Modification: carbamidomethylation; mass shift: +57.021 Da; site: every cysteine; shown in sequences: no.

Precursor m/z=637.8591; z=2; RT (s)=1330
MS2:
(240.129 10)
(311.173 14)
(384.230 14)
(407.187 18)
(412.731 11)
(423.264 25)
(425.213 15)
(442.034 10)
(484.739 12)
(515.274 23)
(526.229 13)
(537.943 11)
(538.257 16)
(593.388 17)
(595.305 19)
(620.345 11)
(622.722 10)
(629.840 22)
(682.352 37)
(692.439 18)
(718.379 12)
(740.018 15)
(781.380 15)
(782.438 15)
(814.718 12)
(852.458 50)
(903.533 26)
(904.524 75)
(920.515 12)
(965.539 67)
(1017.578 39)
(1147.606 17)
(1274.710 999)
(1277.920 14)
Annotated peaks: 423.264 = y3, 682.352 = b6, 692.439 = y6, 852.458 = b8, 903.533 = y8, 965.539 = b9, 1017.578 = y9, 1274.710 = p
Match: KENPNVVAIYK [99%]
Modifications: none
Elemental formula: C58H95N15O17
Theoretical neutral mass: 1273.7030 Da
Precursor mass error: +0.5 ppm
Explained intensity: 74%
Organism: Flavobacterium johnsoniae
Stretches of unproven order: K1-E2, P4-N5, V7-A8, Y10-K11

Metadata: Species of origin: Flavobacterium johnsoniae. The proteins were cleaved with trypsin. The mass spectrometer used for acquisition was timsTOF Pro.